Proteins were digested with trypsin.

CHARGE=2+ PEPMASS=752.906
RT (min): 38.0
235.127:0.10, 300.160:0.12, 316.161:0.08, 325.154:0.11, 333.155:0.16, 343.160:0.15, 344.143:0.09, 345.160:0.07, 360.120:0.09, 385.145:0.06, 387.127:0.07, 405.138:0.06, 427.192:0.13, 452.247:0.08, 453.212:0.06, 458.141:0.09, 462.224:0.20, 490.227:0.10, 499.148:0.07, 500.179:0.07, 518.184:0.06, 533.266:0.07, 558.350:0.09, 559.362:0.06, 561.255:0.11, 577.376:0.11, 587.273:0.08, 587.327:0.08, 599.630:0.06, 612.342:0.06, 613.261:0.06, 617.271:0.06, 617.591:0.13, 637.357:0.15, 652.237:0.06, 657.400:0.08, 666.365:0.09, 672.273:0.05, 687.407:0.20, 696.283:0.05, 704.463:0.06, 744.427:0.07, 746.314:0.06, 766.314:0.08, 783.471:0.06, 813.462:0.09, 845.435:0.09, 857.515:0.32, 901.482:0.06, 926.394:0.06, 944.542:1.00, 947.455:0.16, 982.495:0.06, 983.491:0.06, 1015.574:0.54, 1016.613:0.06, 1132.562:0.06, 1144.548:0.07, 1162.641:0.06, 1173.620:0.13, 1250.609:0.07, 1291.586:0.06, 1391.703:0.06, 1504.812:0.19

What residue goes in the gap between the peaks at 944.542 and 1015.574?
The gap equals 71.032 and corresponds to alanine (A), which has a residue mass of 71.037.

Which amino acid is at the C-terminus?
Lysine, symbol K.

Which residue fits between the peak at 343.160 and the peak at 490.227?
A difference of 147.067 is observed; it matches phenylalanine (F), residue mass 147.068.

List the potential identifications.
LDNFASGLELIGQK [very high]

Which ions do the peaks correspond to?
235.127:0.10 ?, 300.160:0.12 ?, 316.161:0.08 ?, 325.154:0.11 b(3)-18, 333.155:0.16 NFA internal, 343.160:0.15 b(3), 344.143:0.09 ?, 345.160:0.07 ?, 360.120:0.09 ?, 385.145:0.06 ?, 387.127:0.07 ?, 405.138:0.06 ?, 427.192:0.13 ?, 452.247:0.08 ?, 453.212:0.06 ?, 458.141:0.09 ?, 462.224:0.20 ?, 490.227:0.10 b(4), 499.148:0.07 ?, 500.179:0.07 ?, 518.184:0.06 ?, 533.266:0.07 ?, 558.350:0.09 y(5), 559.362:0.06 ?, 561.255:0.11 ?, 577.376:0.11 ?, 587.273:0.08 ?, 587.327:0.08 ?, 599.630:0.06 ?, 612.342:0.06 ?, 613.261:0.06 ?, 617.271:0.06 ?, 617.591:0.13 ?, 637.357:0.15 ?, 652.237:0.06 ?, 657.400:0.08 ?, 666.365:0.09 ?, 672.273:0.05 ?, 687.407:0.20 y(6), 696.283:0.05 ?, 704.463:0.06 ?, 744.427:0.07 ?, 746.314:0.06 ?, 766.314:0.08 ?, 783.471:0.06 y(7)-17, 813.462:0.09 ?, 845.435:0.09 ?, 857.515:0.32 y(8), 901.482:0.06 ?, 926.394:0.06 ?, 944.542:1.00 y(9), 947.455:0.16 b(9), 982.495:0.06 ?, 983.491:0.06 ?, 1015.574:0.54 y(10), 1016.613:0.06 ?, 1132.562:0.06 ?, 1144.548:0.07 ?, 1162.641:0.06 y(11), 1173.620:0.13 b(11), 1250.609:0.07 ?, 1291.586:0.06 ?, 1391.703:0.06 y(13), 1504.812:0.19 ?

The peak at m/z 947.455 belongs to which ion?
m/z 947.455 is identified as b(9), representing the first 9 residues (LDNFASGLE), charge 1+.